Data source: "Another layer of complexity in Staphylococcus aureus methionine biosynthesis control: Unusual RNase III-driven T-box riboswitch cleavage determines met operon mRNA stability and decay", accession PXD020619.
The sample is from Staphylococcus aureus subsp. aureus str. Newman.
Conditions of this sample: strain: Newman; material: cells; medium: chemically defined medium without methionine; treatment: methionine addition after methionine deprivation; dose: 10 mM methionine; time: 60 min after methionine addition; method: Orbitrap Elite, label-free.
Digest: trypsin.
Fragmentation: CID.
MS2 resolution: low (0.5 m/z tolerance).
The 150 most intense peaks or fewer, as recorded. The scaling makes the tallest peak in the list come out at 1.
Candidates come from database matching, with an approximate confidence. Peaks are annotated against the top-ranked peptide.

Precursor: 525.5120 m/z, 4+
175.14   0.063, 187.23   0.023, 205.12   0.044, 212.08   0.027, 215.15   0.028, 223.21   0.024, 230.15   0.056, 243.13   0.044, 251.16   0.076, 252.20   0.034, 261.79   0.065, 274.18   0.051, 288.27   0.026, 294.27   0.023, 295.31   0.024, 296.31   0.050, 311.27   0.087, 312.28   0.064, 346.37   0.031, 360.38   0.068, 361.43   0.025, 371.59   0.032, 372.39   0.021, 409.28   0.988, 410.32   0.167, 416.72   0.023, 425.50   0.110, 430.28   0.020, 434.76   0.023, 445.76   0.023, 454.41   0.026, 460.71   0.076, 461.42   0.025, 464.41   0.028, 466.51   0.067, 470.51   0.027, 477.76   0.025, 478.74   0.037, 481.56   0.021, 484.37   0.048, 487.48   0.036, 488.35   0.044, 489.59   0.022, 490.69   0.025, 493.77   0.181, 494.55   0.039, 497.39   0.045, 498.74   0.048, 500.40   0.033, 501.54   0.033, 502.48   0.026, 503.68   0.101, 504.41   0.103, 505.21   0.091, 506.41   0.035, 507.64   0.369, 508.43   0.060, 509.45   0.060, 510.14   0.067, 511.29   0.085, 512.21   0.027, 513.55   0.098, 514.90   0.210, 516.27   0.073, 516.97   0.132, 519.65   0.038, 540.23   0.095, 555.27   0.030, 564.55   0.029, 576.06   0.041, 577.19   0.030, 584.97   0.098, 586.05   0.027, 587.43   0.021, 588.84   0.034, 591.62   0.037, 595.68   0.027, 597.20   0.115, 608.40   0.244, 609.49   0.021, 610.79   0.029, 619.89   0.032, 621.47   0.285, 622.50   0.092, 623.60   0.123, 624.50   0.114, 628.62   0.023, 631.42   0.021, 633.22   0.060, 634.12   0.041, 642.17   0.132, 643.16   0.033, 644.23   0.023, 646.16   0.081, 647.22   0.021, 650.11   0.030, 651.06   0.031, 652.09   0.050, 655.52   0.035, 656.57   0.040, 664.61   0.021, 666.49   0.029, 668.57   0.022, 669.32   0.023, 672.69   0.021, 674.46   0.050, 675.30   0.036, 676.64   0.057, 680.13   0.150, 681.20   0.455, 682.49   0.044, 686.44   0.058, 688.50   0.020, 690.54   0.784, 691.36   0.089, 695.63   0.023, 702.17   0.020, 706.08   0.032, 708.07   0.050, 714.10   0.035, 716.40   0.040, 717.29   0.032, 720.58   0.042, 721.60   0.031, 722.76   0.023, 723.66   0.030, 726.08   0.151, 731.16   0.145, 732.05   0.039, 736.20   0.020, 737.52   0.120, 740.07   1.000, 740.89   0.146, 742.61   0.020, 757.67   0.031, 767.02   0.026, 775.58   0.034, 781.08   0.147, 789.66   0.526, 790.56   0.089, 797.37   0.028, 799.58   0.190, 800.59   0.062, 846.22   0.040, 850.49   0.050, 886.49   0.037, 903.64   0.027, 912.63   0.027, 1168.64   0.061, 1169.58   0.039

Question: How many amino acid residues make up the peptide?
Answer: 17 residues.

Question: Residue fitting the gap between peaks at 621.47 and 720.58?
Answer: It works out to 99.11, which fits valine (V) (residue mass 99.07).

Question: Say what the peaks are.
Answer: 175.14 -> y1 +R, 409.28 -> y3 +PH, 621.47 -> y5 +VL, 720.58 -> y6 +V, 597.20 -> y15^3, 646.16 -> y16^3 +M[+15.9949], 540.23 -> b4, 669.32 -> b5 +E, 797.37 -> b6 +K, 1168.64 -> b9 +IEE, 584.97 -> b9^2, 690.54 -> b11^2 +PN, 740.07 -> b12^2 +V, 789.66 -> b13^2 +V, 504.41 -> y4-H2O, 511.29 -> b8-H2O^2, 681.20 -> b11-H2O^2, 731.16 -> b12-H2O^2, 410.32 -> y3 M+1, 622.50 -> y5 M+1, 1169.58 -> b9 M+1

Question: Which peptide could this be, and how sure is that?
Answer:
1. YM[+15.9949]NDEKIEEPNVVLPHR - 99%

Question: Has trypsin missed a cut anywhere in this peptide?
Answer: 1, namely after K6.

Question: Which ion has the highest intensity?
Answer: The ion b12^2 gives the peak at m/z 740.07; it corresponds to the first 12 residues (YMNDEKIEEPNV), charge 2+.

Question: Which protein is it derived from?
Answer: Catabolite control protein A (ccpA, P67655), residues 305 to 321.